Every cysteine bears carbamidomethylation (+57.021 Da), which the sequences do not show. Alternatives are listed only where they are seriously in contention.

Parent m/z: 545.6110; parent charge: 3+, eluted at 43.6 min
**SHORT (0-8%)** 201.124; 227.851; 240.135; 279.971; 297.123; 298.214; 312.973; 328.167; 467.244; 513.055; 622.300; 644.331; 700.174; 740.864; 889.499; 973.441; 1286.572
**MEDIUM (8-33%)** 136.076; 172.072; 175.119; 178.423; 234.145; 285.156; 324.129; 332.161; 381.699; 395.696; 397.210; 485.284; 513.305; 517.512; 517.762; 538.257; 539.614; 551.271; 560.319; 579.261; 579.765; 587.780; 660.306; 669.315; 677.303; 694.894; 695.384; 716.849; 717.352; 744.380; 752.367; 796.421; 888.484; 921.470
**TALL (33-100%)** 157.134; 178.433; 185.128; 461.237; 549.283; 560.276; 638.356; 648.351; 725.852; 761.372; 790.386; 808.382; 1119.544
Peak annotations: 234.15 = y(2), 397.21 = y(3), 638.36 = y(5), 796.42 = y(7), 467.24 = y(8) 2+, 1119.54 = y(10), 560.28 = y(10) 2+, 669.32 = y(11) 2+, 725.85 = y(12) 2+, 761.37 = y(13) 2+, 185.13 = b(2), 298.21 = b(3), 551.27 = y(10)-H2O 2+, 660.31 = y(11)-H2O 2+, 716.85 = y(12)-H2O 2+, 752.37 = y(13)-H2O 2+, 157.13 = a(2), 324.13 = int GEH, 332.16 = int LW[Dioxidation], 136.08 = immonium Y, 717.35 = y(12)-H2O 2+ 13C
Peptide: LALW[Dioxidation]GEHTGQLYSK [0.90]
Modifications: dioxidation on W4
Theoretical neutral mass: 1633.8100 Da
Precursor error: +0.7 ppm
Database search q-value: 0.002
Protein match: Apolipoprotein B-100 (APOB, P04114)
Organism: Homo sapiens
Order not shown by the fragments: G5-E6, T8-G9, Q10-L11, S13-K14

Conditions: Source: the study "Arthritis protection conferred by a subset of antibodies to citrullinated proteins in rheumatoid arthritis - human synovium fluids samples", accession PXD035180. In terms of species, the sample is from Homo sapiens. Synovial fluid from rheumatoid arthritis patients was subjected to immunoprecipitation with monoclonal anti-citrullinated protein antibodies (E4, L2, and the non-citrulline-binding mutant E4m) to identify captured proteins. Experimental condition: material: synovial fluid, immunoprecipitated; clinical group: rheumatoid arthritis. The digest was prepared with trypsin. The spectra come from Orbitrap Fusion Lumos, and fragmentation was by HCD.